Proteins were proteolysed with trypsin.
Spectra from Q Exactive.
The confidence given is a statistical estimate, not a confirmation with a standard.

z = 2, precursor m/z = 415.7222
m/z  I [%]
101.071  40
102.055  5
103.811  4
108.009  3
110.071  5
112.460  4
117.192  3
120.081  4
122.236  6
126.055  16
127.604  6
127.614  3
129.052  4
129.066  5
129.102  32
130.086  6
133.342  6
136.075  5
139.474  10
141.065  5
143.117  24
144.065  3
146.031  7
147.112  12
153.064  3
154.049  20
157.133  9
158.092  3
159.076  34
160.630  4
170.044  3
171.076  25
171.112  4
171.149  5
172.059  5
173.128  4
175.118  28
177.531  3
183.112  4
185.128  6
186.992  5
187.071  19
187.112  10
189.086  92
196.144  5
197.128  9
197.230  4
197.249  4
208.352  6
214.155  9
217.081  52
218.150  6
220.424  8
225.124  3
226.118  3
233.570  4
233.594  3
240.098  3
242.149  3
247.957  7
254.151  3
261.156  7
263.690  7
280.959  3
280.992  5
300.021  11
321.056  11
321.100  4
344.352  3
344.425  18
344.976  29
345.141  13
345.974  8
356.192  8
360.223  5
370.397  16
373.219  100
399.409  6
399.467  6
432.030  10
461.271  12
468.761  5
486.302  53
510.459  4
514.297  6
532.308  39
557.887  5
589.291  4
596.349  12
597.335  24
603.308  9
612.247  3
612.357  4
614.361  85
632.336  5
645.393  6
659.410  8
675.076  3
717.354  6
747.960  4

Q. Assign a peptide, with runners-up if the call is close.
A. SEQLPTR [98%]

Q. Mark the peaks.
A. 175.118 (y1); 373.219 (y3); 486.302 (y4); 614.361 (y5); 217.081 (b2); 345.141 (b3); 158.092 (y1-NH3); 356.192 (y3-NH3); 596.349 (y5-H2O); 597.335 (y5-NH3); 189.086 (a2); 101.071 (immonium Q); 102.055 (immonium E)

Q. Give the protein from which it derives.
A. 33 kDa chaperonin (hslO, P0A6Y7, Escherichia coli), residues 147 to 153.

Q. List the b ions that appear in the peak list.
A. b2 and b3.

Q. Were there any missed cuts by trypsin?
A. No missed cleavages.

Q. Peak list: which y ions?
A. y1, y3, y4 and y5.